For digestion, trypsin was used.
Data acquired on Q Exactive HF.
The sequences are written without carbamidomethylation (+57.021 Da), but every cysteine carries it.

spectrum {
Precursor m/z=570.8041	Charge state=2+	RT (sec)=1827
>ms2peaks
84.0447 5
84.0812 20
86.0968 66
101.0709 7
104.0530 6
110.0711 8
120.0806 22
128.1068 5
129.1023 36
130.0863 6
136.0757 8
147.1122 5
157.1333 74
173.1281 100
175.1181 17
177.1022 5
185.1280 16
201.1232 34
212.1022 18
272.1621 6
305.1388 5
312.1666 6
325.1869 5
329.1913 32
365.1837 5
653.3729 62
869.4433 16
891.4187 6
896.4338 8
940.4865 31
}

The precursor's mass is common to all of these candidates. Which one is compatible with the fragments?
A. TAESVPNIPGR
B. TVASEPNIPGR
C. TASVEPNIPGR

B, namely TVASEPNIPGR. The b and y ion matches total 3 for A, 7 for B and 3 for C.

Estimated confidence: confident
What each peak is: 173.13: a2 | 86.10: L/I immonium | 653.37: y6 | 201.12: b2 | 329.19: y3 | 940.49: y9 | 212.10: internal-PN | 175.12: y1 | 869.44: y8 | 312.17: y3-NH3 | 272.16: b3 | 325.19: internal-PNI | 84.04: E-H2O immonium